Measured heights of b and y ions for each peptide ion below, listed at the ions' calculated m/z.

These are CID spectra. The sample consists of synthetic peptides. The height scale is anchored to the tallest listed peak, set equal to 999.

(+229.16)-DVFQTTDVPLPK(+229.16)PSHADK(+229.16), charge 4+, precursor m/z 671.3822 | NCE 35
376.276 40 y1
442.245 20 y6++
444.266 20 b2
446.603 90 y8+++
491.303 20 y2
516.648 330 y10+++
549.671 150 y11+++
562.340 20 y3
588.014 10 y12+++
591.334 50 b3
621.696 20 y13+++
655.379 20 y14+++
707.730 10 b15+++
719.393 90 b4
725.943 20 y9++
731.409 20 b16+++
774.469 999 y10++
820.440 20 b5
824.003 40 y11++
881.517 50 y12++
883.484 50 y6
900.519 10 b12++
932.041 10 y13++
1036.515 130 b7
1135.583 70 b8

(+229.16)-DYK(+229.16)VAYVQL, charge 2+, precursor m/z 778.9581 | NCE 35
260.160 10 y2
345.197 70 b1
482.797 60 b4++
518.316 250 b5++
593.329 20 y5
599.847 310 b6++
606.863 10 y8++
649.381 639 b7++
692.398 10 y6
713.411 999 b8++
865.518 30 b3
964.587 40 b4
1035.624 60 b5
1049.656 10 y7
1198.687 60 b6
1212.719 40 y8
1297.756 70 b7

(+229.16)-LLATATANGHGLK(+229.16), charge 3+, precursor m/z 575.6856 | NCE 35
273.694 15 y3++
342.224 279 y4++
343.254 59 b1
370.734 88 y5++
376.276 485 y1
427.756 147 y6++
456.338 279 b2
463.274 88 y7++
489.360 264 y2
513.798 73 y8++
527.375 103 b3
546.381 999 y3
549.317 88 y9++
590.338 250 b10++
599.841 44 y10++
618.849 309 b11++
628.423 103 b4
635.359 59 y11++
675.391 220 b12++
683.440 176 y4
691.901 88 y12++
699.460 147 b5
740.462 147 y5
800.508 118 b6
854.505 73 y6
871.545 103 b7
985.588 88 b8
1042.609 191 b9

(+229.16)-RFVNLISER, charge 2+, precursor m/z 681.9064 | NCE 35
304.162 30 y2
373.729 100 b4++
386.271 200 b1
391.194 60 y3
430.271 160 b5++
486.813 190 b6++
489.274 10 y8++
504.278 50 y4
530.329 120 b7++
533.340 60 b2
594.851 509 b8++
617.362 120 y5
632.408 90 b3
731.405 90 y6
746.451 90 b4
830.473 120 y7
859.535 140 b5
972.619 240 b6
977.541 679 y8
1059.651 120 b7
1188.694 999 b8

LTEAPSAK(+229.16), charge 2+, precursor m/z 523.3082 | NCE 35
215.139 70 b2
316.202 170 y4++
344.182 50 b3
351.721 60 y5++
376.276 110 y1
415.219 370 b4
416.242 110 y6++
447.313 40 y2
466.766 40 y7++
512.271 20 b5
534.345 50 y3
599.304 10 b6
631.398 999 y4
670.341 50 b7
702.435 100 y5
831.477 40 y6

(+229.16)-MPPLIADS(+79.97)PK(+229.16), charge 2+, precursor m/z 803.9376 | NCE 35
361.211 50 b1
376.276 150 y1
413.699 10 y5++
473.328 260 y2
526.783 30 y7++
575.310 70 y8++
623.836 60 y9++
640.327 50 y3
668.400 460 b4
755.354 999 y4
781.484 130 b5
826.391 10 y5
852.521 10 b6
939.475 10 y6
967.548 80 b7
1134.547 10 b8
1149.612 30 y8
1231.599 30 b9
1246.665 50 y9